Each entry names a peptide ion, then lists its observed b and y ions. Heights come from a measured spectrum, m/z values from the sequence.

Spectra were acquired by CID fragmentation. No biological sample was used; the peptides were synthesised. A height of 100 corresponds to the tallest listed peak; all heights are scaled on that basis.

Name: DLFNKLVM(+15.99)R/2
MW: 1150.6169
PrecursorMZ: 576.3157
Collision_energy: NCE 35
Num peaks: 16
229.118 11 b2
322.154 7 y2
331.705 11 y5++
376.187 7 b3
388.726 11 y6++
421.223 29 y3
462.260 79 y7++
490.230 4 b4
518.802 100 y8++
534.307 54 y4
618.325 4 b5
662.402 25 y5
731.409 14 b6
776.445 32 y6
830.477 7 b7
923.513 11 y7

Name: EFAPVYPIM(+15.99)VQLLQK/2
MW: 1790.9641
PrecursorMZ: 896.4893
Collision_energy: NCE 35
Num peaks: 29
275.171 1 y2
348.155 2 b3
388.255 2 y3
445.208 1 b4
501.340 4 y4
543.323 3 y9++
544.277 8 b5
624.855 18 y10++
629.398 4 y5
674.389 2 y11++
707.340 27 b6
722.915 84 y12++
728.466 4 y6
758.434 23 y13++
804.393 2 b7
831.968 2 y14++
875.502 9 y7
917.477 1 b8
988.586 4 y8
1064.512 2 b9
1085.639 100 y9
1163.581 2 b10
1248.702 37 y10
1291.639 2 b11
1347.771 3 y11
1404.723 2 b12
1444.823 10 y12
1517.807 2 b13
1645.866 1 b14

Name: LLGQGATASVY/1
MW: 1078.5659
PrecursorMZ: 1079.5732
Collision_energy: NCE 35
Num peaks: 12
412.255 5 b4
469.277 11 b5
540.266 11 y5
611.304 4 y6
641.362 9 b7
668.325 9 y7
712.399 36 b8
796.384 5 y8
799.431 21 b9
853.405 41 y9
898.499 100 b10
966.489 2 y10

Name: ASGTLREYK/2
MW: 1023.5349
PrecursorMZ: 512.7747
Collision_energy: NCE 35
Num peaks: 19
147.113 2 y1
159.076 2 b2
293.669 3 b6++
310.176 60 y2
317.146 1 b4
358.190 1 b7++
405.229 4 y6++
430.230 3 b5
433.740 36 y7++
439.219 3 y3
477.256 37 y8++
586.331 6 b6
595.320 6 y4
708.404 10 y5
715.373 100 b7
809.452 3 y6
866.473 13 y7
878.437 30 b8
953.505 1 y8

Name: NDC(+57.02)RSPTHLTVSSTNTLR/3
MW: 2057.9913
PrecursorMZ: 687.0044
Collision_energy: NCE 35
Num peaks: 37
230.077 3 b2
273.608 1 b4++
288.203 5 y2
317.124 3 b5++
365.650 1 b6++
389.251 4 y3
390.108 4 b3
416.174 8 b7++
439.241 5 y8++
484.704 67 b8++
503.294 9 y4
541.246 92 b9++
546.209 7 b4
591.770 56 b10++
604.341 45 y5
614.836 15 y11++
633.241 37 b5
641.304 47 b11++
665.360 25 y12++
691.373 3 y6
713.886 3 y13++
728.336 9 b13++
730.294 5 b6
757.402 9 y14++
778.405 100 y7
831.341 19 b7
835.881 8 b15++
877.474 57 y8
886.405 9 b16++
915.468 5 y16++
942.947 5 b17++
968.400 12 b8
972.981 11 y17++
978.521 84 y9
1081.484 3 b9
1091.605 20 y10
1228.664 3 y11

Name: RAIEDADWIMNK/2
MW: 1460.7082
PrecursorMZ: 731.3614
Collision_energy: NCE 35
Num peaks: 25
228.146 2 b2
261.156 13 y2
341.230 23 b3
392.196 24 y3
470.272 12 b4
479.225 4 b8++
505.280 9 y4
535.767 3 b9++
585.299 43 b5
601.287 3 b10++
617.792 2 y10++
656.336 10 b6
658.309 2 b11++
691.360 63 y5
771.363 100 b7
806.387 3 y6
877.424 25 y7
957.442 46 b8
992.451 7 y8
1070.526 82 b9
1121.493 2 y9
1201.567 56 b10
1234.577 1 y10
1305.614 2 y11
1315.610 18 b11

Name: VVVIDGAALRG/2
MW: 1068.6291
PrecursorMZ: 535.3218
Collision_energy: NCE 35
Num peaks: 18
199.144 15 b2
232.140 5 y2
298.213 14 b3
345.224 7 y3
411.297 8 b4
416.262 8 y4
436.253 12 y9++
487.299 4 y5
497.806 100 b10++
526.324 9 b5
544.320 17 y6
583.345 2 b6
654.382 5 b7
659.347 27 y7
725.419 6 b8
772.431 24 y8
838.503 7 b9
871.500 38 y9

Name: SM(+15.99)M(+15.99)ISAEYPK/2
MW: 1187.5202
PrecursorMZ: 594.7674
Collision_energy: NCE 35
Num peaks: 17
235.075 20 b2
244.166 22 y2
382.110 21 b3
407.229 27 y3
477.734 13 y8++
495.194 29 b4
536.271 22 y4
551.251 21 y9++
582.226 15 b5
607.309 23 y5
653.263 4 b6
694.341 100 y6
782.306 14 b7
807.425 44 y7
945.369 28 b8
954.460 85 y8
1042.422 4 b9

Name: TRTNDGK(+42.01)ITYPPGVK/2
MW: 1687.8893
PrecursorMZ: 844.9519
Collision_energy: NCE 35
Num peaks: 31
246.181 1 y2
303.203 2 y3
359.204 1 b3
400.255 9 y4
437.755 3 y8++
473.247 2 b4
497.308 52 y5
515.270 1 b9++
522.808 1 y9++
588.274 62 b5
596.801 2 b10++
645.295 2 b6
660.372 10 y6
665.854 1 y12++
693.854 1 b12++
716.378 2 y13++
722.365 2 b13++
761.419 11 y7
771.899 3 b14++
815.401 8 b7
874.503 6 y8
928.485 11 b8
1029.532 9 b9
1101.630 45 y10
1192.596 100 b10
1216.657 1 y11
1289.648 4 b11
1330.700 2 y12
1431.748 2 y13
1443.723 3 b13
1542.791 5 b14

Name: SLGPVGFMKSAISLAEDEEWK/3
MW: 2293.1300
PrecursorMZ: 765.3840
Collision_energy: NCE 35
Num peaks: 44
258.145 2 b3
333.192 9 y2
418.177 1 y6++
453.696 2 y7++
454.266 7 b5
462.235 4 y3
502.765 1 b10++
510.238 6 y8++
511.287 4 b6
538.284 5 b11++
553.754 5 y9++
591.277 8 y4
594.826 7 b12++
610.296 9 y10++
638.342 17 b13++
645.814 2 y11++
658.356 9 b7
689.330 6 y12++
694.884 32 b14++
706.304 26 y5
730.403 39 b15++
753.378 10 y13++
789.396 11 b8
794.924 16 b16++
818.898 4 y14++
835.347 62 y6
852.437 16 b17++
892.432 4 y15++
906.384 100 y7
916.959 6 b18++
917.491 15 b9
920.943 10 y16++
970.477 3 y17++
981.480 22 b19++
1004.523 2 b10
1019.004 3 y18++
1019.468 25 y8
1047.514 33 y19++
1074.520 32 b20++
1075.560 27 b11
1106.500 32 y9
1188.645 10 b12
1219.584 6 y10
1275.677 4 b13

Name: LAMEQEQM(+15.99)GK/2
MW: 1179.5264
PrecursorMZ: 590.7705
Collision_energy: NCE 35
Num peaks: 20
185.128 4 b2
204.134 5 y2
316.169 4 b3
351.170 11 y3
368.668 3 y6++
433.190 2 y7++
445.212 9 b4
479.228 14 y4
498.710 100 y8++
534.228 11 y9++
573.270 16 b5
608.271 25 y5
702.313 8 b6
736.329 39 y6
830.371 8 b7
865.372 37 y7
977.407 9 b8
996.412 30 y8
1034.428 3 b9
1067.450 4 y9

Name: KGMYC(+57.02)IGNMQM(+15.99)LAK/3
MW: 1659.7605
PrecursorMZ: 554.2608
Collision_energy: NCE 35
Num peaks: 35
186.124 4 b2
218.150 18 y2
239.638 3 y4++
240.617 4 b4++
303.668 7 y5++
317.164 5 b3
320.633 15 b5++
331.234 20 y3
369.188 26 y6++
377.175 11 b6++
405.685 23 b7++
426.209 30 y7++
454.720 49 y8++
462.707 31 b8++
478.269 28 y4
480.228 20 b4
511.262 26 y9++
528.227 74 b9++
591.277 14 y10++
592.256 20 b10++
606.328 66 y5
640.258 53 b5
665.774 14 b11++
672.809 3 y11++
722.316 43 b12++
737.368 32 y6
738.329 14 y12++
753.342 32 b6
757.835 100 b13++
766.840 15 y13++
810.364 18 b7
851.411 22 y7
908.433 31 y8
924.407 19 b8
1055.447 4 b9

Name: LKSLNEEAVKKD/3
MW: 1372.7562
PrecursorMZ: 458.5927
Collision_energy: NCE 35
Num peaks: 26
134.045 1 y1
242.186 8 b2
245.155 3 y4++
262.140 3 y2
280.674 6 y5++
329.218 3 b3
343.198 3 b6++
345.195 5 y6++
390.235 6 y3
407.719 3 b7++
409.716 2 y7++
442.302 5 b4
443.237 6 b8++
466.738 5 y8++
489.303 5 y4
523.280 6 y9++
556.345 4 b5
560.340 9 y5
566.796 100 y10++
620.867 8 b11++
630.843 16 y11++
685.388 10 b6
689.383 3 y6
814.430 2 b7
818.425 2 y7
932.468 1 y8

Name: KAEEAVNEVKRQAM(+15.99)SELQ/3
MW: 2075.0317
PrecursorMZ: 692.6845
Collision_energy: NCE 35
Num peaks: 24
260.160 4 y2
329.182 1 b3
476.235 1 y4
529.262 2 b5
553.785 2 y9++
603.319 10 y10++
623.271 11 y5
628.330 8 b6
727.392 5 b13++
742.373 2 b7
774.396 3 y13++
800.909 8 b14++
809.914 9 y14++
822.366 1 y7
844.425 5 b15++
871.416 7 b8
874.436 9 y15++
908.947 34 b16++
938.957 27 y16++
965.489 100 b17++
970.484 3 b9
974.476 64 y17++
978.467 2 y8
1106.562 1 y9